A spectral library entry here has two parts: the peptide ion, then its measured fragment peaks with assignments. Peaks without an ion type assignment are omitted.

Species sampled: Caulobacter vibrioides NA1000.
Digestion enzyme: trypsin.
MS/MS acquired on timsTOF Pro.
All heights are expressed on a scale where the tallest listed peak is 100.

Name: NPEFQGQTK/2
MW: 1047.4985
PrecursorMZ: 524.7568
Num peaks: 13
324.1180 17 b3-NH3+
410.2112 14 y7-H2O++
433.2397 83 y4+
515.7533 11 precursor-H2O++
516.2427 11 precursor-NH3++
544.2759 18 y5-NH3+
561.2964 22 y5+
691.3415 7 y6-NH3+
708.3690 100 y6+
819.3985 26 y7-H2O+
837.4150 50 y7+
916.4575 27 y8-H2O+
934.4648 67 y8+
Reliability: 99%

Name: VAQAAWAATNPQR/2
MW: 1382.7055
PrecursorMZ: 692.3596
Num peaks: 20
271.1382 8 internal AQA
299.1720 16 b3+
329.1594 12 internal AAW
342.1754 8 internal AQAA
370.2029 11 y7-H2O++
370.2089 15 b4+
400.1961 13 internal AAWA
400.2320 20 y3+
441.2426 19 b5+
514.2693 28 y4+
598.2966 38 y5-NH3+
615.3246 45 y5+
627.3234 20 b6+
683.8578 6 precursor-NH3++
686.3584 77 y6+
698.3654 7 b7+
757.3925 100 y7+
943.4727 72 y8+
1014.5092 69 y9+
1085.5488 41 y10+
Reliability: 99%

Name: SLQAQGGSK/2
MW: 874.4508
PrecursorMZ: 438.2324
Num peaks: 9
238.6244 8 y5++
312.1554 5 b3-NH3+
348.1829 8 y4+
400.2202 9 b4+
476.2491 7 y5+
547.2834 31 y6+
657.3326 15 y7-H2O+
658.3182 100 y7-NH3+
675.3438 48 y7+
Reliability: 99%

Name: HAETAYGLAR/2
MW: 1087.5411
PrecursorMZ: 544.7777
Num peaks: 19
310.1504 2 a3+
320.1338 9 b3-H2O+
338.1457 3 b3+
416.2642 2 y4+
439.1950 2 b4+
492.2207 3 b5-H2O+
510.2290 3 b5+
535.7729 12 precursor-H2O++
579.3228 7 y5+
650.3600 9 y6+
673.2933 1 b6+
730.3137 6 b7+
751.4079 20 y7+
843.3964 5 b8+
862.4384 4 y8-H2O+
880.4506 37 y8+
933.4736 2 y9-H2O+
951.4893 33 y9+
1088.5471 100 precursor+
Reliability: 99%